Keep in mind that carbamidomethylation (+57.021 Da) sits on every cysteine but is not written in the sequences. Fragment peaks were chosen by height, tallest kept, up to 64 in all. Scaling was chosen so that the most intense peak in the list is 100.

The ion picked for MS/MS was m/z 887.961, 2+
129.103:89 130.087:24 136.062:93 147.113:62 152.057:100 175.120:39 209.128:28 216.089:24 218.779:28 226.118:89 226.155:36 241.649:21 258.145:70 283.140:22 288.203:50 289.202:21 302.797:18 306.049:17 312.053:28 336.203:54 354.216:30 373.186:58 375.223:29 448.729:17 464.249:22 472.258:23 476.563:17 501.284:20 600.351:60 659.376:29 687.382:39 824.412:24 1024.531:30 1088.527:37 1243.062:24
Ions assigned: y1 (147.113) | y3 (375.223) | y6 (659.376) | y10 (1088.527) | b2 (226.155) | b3 (354.216) | b4 (501.284) | b5 (600.351) | b6 (687.382) | y1-H2O (129.103) | y1-NH3 (130.087) | y2-H2O (258.145) | b2-NH3 (209.128) | b3-H2O (336.203) | internal PGQ (283.140) | internal PQF (373.186) | internal PQFV (472.258)
Ranking: {"KPQFVSPGQM[Oxidation]GNIVEK": "90%", "PKQFVSPGQM[Oxidation]GNIVEK": "5%"}
Modified residues: oxidation on M10 | Formula: C78H127N21O24S | Explained intensity: 52% | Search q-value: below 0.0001 | From protein: 2-dehydro-3-deoxyphosphooctonate aldolase (kdsA, B4EVS0) | Position in protein: 139-154 | Stretches of unproven order: K1-P2, P7-M10, G11-I13, V14-E15

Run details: The study's record names Candida albicans and Proteus mirabilis HI4320. Recorded for this sample: strain: HI4320; medium: KBM cell culture medium; treatment: none (unconditioned medium); time: 5 h. enzyme=trypsin. Spectra were acquired on Q Exactive HF.